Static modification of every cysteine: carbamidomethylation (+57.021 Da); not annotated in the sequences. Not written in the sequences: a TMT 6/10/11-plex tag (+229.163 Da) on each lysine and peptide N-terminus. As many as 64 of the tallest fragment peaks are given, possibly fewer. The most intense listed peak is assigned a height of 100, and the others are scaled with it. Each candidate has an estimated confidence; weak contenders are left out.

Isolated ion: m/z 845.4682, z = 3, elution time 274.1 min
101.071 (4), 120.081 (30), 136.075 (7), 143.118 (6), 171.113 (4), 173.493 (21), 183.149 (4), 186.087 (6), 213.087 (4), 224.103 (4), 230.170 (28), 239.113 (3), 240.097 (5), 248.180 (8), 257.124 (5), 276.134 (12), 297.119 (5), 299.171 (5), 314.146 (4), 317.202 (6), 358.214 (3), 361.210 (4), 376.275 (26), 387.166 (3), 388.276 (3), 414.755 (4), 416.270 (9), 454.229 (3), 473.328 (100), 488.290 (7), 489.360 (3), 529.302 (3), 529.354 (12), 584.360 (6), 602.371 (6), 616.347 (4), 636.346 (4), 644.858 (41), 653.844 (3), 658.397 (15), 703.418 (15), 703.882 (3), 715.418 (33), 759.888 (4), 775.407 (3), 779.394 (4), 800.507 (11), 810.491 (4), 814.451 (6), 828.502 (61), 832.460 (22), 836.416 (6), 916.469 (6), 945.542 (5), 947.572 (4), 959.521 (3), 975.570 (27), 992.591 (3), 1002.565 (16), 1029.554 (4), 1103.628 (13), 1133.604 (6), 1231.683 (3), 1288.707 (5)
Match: SVIEGLFQQGLMGIETEPK [0.99]
Molecular formula: C108[13C]8H190N24[15N]2O34S | Monoisotopic mass: 2533.3868 Da | Precursor mass error: -1.6 ppm | Intensity explained: 74% | Bonds covered: 18 of 18 | Measured neutral mass: 2533.383 Da
Ions assigned: 101.071 = immonium Q, 120.081 = immonium F, 143.118 = int. GL-CO, 171.113 = int. GL, 186.087 = int. QG, 230.170 = tag ion, 257.124 = int. QQ, 276.134 = int. FQ, 299.171 = int. QGL, 314.146 = int. QQG, 317.202 = b1, 376.275 = y1, 388.276 = a2, 416.270 = b2, 473.328 = y2, 529.354 = b3, 584.360 = y3-H2O, 602.371 = y3, 658.397 = b4, 703.418 = y4, 715.418 = b5, 800.507 = a6, 810.491 = b6-H2O, 814.451 = y5-H2O, 828.502 = b6, 832.460 = y5, 945.542 = y6, 947.572 = a7, 975.570 = b7, 1002.565 = y7, 1103.628 = b8, 1133.604 = y8, 1231.683 = b9, 1288.707 = b10

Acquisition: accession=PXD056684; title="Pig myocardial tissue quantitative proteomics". Biological source: Sus scrofa domesticus. Peptides were generated by digestion with trypsin. Instrument: Orbitrap Fusion, HCD.